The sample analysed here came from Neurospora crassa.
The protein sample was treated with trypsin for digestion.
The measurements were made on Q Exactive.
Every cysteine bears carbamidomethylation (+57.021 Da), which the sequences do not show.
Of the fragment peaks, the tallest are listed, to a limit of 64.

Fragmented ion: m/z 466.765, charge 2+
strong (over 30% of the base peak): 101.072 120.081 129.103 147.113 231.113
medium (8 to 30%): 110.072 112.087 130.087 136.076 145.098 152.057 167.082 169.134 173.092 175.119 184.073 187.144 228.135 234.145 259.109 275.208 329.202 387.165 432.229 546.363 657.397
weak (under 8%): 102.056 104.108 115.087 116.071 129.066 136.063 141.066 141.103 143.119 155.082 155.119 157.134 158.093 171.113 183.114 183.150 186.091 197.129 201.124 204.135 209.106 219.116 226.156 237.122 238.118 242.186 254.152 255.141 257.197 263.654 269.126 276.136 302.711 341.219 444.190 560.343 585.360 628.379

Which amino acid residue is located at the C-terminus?
Lysine, i.e. K.

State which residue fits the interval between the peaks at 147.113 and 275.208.
Taking the difference yields 128.095, in agreement with lysine (K), residue mass 128.095.

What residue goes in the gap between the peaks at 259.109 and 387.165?
gap=128.056; residue=glutamine (Q); residue mass=128.059

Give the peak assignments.
147.113	y1
275.208	y2
546.363	y5
259.109	b2
387.165	b3
444.190	b4
129.103	y1-H2O
130.087	y1-NH3
257.197	y2-H2O
657.397	y6-NH3
329.202	y6-NH3++
231.113	a2
101.072	Q immonium
120.081	F immonium

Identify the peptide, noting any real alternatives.
(pyro)-QFQGTLKK, 99%